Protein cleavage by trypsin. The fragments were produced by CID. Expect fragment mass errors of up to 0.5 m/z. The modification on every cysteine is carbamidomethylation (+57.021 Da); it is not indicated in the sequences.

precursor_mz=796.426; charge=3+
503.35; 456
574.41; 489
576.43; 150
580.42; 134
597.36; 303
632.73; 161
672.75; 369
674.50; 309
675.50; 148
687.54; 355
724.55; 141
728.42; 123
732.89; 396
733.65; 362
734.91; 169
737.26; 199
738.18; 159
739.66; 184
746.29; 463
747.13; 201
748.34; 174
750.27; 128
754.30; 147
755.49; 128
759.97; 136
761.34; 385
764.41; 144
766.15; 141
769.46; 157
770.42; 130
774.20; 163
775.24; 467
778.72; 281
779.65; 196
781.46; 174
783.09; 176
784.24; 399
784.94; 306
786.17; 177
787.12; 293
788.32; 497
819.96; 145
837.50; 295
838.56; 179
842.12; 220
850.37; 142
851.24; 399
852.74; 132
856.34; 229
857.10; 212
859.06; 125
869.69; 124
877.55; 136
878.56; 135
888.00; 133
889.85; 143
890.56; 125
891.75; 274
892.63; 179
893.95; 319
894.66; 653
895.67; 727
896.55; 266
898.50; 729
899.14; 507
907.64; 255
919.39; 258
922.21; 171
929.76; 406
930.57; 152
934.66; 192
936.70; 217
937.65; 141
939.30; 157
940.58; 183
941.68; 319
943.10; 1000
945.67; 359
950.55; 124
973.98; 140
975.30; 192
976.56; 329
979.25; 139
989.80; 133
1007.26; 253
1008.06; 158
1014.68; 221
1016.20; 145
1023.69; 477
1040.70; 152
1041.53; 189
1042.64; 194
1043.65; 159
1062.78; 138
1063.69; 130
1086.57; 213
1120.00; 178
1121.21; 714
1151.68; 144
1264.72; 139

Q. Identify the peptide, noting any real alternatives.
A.
1. NNIGVVSQEPILFGMTIAENIK | 99%

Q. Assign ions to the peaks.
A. b18++ 943.10; b17-H2O++ 898.50; b21++ 1121.21; y5 574.41; y19++ 1023.69; y4 503.35; b16++ 851.24; y17++ 945.67; y6 687.54; y9 976.56; b9 941.68; b6 597.36; b17++ 907.64; b14++ 734.91; b11++ 576.43; b11 1151.68; b12 1264.72; b6-NH3 580.42; y15++ 852.74

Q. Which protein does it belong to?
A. Multidrug resistance protein 1 (CGI_10017999, K1QDF1), residues 487 to 508 (not unique: other genes encoding it, 2).